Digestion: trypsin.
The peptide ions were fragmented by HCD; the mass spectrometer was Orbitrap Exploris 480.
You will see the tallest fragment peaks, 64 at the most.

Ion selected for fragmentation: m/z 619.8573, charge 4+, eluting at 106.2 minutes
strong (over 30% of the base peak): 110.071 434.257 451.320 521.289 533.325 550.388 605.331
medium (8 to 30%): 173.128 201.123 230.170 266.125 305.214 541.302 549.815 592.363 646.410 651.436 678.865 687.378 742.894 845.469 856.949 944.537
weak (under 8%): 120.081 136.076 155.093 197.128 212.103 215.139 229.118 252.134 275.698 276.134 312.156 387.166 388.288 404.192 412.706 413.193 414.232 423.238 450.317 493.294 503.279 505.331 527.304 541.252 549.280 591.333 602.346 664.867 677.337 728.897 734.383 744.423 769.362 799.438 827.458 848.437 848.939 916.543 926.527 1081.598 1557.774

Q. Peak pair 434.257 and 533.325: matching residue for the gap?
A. With a residue mass of 99.068, valine (V) matches the gap of 99.068.

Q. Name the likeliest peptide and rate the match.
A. [TMTpro]-EVPNTVHQFQLDITVK[TMTpro], 99%

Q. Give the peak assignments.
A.
mz,ion
451.320,y1
533.325,b2
550.388,y2
605.331,b8²⁺
434.257,b1
110.071,imm(H)
651.436,y3
944.537,b6
173.128,int. TV-CO
678.865,b9²⁺
742.894,b10²⁺
856.949,b12²⁺
541.302,b7²⁺
845.469,b5
201.123,int. TV
266.125,int. HQ
305.214,whole tag
744.423,b4
1081.598,b7
926.527,b6-H2O
229.118,int. LD
120.081,imm(F)
505.331,a2
541.252,int. HQFQ
848.939,b12-NH3²⁺ iso1
827.458,b5-H2O
916.543,a6
197.128,int. VP
848.437,b12-NH3²⁺
215.139,int. IT
212.103,int. PN
734.383,b10-NH3²⁺
413.193,int. HQF
276.134,int. QF
799.438,b11²⁺
549.280,int. PNTVH
404.192,int. QFQ
275.698,y2²⁺
677.337,int. PNTVHQ

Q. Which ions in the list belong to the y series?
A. y1, y2 and y3.

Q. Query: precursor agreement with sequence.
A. The theoretical m/z is 619.8568, which gives an error of +0.7 ppm.

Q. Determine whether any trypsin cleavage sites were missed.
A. Zero.